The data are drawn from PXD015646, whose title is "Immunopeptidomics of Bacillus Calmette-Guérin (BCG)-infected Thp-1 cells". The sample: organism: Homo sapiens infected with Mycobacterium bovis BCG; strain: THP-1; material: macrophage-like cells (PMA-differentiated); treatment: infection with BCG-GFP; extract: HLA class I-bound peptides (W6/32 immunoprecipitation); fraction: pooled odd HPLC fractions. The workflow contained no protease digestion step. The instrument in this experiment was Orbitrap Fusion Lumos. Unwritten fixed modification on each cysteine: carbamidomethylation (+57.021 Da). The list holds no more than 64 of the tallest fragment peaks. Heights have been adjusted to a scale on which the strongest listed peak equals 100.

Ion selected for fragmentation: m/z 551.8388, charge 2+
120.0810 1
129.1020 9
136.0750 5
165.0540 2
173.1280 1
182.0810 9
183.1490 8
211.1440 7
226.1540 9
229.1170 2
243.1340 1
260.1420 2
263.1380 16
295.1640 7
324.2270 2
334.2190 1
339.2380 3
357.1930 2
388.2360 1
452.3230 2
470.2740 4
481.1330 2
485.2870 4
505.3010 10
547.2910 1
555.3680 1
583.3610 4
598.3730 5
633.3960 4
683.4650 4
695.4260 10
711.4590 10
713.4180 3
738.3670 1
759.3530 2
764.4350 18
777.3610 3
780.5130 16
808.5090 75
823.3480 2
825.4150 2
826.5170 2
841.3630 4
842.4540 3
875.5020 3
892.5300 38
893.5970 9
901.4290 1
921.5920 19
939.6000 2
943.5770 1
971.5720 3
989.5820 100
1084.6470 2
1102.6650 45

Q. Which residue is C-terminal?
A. The residue is tyrosine (Y).

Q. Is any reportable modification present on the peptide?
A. No modifications to list.

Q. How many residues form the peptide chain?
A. It has 9 residues.

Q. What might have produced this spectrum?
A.
- LPKMKPLLY, near certain

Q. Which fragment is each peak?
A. 989.5820 = y8; 808.5090 = b7; 1102.6650 = parent; 892.5300 = y7; 921.5920 = b8; 764.4350 = y6; 780.5130 = a7; 505.3010 = y4; 695.4260 = b6; 182.0810 = y1; 226.1540 = int. PK; 893.5970 = a8; 183.1490 = a2; 295.1640 = y2; 211.1440 = b2; 136.0750 = Y immonium; 598.3730 = b5; 633.3960 = y5; 485.2870 = int. PKMK; 470.2740 = b4; 875.5020 = y7-NH3; 339.2380 = b3; 324.2270 = int. PLL; 357.1930 = int. PKM; 452.3230 = int. KPLL; 260.1420 = int. KM; 388.2360 = int. KMK

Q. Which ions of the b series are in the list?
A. b2, b3, b4, b5, b6, b7 and b8.